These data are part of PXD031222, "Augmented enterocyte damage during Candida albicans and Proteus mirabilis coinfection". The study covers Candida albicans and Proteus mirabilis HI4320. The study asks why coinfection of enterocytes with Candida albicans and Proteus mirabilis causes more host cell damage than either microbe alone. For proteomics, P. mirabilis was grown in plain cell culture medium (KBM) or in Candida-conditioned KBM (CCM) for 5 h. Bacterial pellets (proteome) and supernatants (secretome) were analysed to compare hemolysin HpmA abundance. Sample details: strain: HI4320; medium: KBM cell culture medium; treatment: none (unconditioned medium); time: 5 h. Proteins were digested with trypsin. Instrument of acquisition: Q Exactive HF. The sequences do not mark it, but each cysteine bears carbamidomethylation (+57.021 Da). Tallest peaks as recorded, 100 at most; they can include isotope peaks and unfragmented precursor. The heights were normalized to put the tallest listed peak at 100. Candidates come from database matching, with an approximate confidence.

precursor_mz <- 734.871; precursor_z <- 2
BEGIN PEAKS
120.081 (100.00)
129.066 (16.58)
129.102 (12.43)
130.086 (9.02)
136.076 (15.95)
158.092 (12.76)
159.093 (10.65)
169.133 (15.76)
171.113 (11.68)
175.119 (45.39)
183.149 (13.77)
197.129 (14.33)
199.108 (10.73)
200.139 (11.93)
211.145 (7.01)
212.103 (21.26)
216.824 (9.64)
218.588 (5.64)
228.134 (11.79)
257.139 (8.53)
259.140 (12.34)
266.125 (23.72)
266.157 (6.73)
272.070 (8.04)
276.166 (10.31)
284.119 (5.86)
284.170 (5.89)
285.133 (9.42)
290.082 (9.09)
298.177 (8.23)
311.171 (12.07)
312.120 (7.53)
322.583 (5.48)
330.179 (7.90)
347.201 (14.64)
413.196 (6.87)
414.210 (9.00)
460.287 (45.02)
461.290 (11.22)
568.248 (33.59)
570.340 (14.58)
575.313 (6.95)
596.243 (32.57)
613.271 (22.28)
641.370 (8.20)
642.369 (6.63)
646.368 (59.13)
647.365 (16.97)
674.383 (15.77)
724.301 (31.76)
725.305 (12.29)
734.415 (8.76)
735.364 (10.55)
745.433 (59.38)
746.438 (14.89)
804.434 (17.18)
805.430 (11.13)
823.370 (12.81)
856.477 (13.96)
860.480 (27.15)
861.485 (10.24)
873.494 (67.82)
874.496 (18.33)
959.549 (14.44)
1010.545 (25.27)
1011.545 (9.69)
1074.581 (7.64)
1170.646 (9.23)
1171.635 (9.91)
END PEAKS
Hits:
1. (pyro)-QEAFHQVWLATR: 0.99
PTMs: cyclisation to pyroglutamate on the N-terminus
Chemical formula: C68H97N19O18
Monoisotopic mass: 1467.7259 Da
Share of listed intensity explained: 63%
Bonds covered: 9 of 11
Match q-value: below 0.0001
Source protein: Iron-sulfur cluster assembly protein CyaY (cyaY, B4F1X5)
Position in protein: 56-67
Taxon: Proteus mirabilis
Measured neutral mass: 1467.727 Da
Order not fixed by the main ion series: Q1-A3
Ion assignments: 120.081 imm(F) | 873.494 y7+ | 745.433 y6+ | 646.368 y5+ | 175.119 y1+ | 460.287 y4+ | 568.248 a5+ | 596.243 b5+ | 724.301 b6+ | 1010.545 y8+ | 266.125 int. HQ | 874.496 y7+ iso1 | 746.438 y6+ iso1 | 347.201 y3+ | 856.477 y7-NH3+ | 823.370 b7+ | 158.092 y1-NH3+ | 259.140 y2-NH3+ | 725.305 b6+ iso1 | 200.139 int. QV-CO | 228.134 int. QV | 461.290 y4+ iso1 | 159.093 imm(W) | 276.166 y2+ | 1011.545 y8+ iso1 | 285.133 int. FH | 414.210 int. QVW | 257.139 int. FH-CO | 330.179 y3-NH3+ | 312.120 b3+ | 284.119 a3+